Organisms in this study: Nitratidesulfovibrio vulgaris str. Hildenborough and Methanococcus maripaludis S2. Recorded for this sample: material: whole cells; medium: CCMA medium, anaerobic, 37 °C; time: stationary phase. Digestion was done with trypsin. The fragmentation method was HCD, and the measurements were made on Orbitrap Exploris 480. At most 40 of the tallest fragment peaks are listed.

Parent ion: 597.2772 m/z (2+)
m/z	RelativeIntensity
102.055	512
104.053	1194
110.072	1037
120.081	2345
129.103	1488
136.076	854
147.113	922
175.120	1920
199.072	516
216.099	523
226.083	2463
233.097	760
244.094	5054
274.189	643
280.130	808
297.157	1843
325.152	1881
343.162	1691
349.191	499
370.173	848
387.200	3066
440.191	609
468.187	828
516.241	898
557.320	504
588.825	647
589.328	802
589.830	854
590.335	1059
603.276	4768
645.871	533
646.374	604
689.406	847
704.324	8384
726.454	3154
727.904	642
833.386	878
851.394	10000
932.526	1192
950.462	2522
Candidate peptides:
1. ENVFTSEPDR, 0.99
Molecular formula: C50H76N14O20 | Calculated mass: 1192.5360 Da | Error: +3.2 ppm | Protein: Glycolate oxidase, subunit GlcD (glcD, Q726S9) | Protein positions: 17-26 | Species: Nitratidesulfovibrio vulgaris
Peak labels: 102.055 -> a1, 120.081 -> F immonium, 175.120 -> y1, 216.099 -> a2, 226.083 -> b2-H2O, 244.094 -> b2, 325.152 -> b3-H2O, 343.162 -> b3, 370.173 -> y3-NH3, 387.200 -> y3, 516.241 -> y4, 603.276 -> y5, 704.324 -> y6, 833.386 -> y7-H2O, 851.394 -> y7, 950.462 -> y8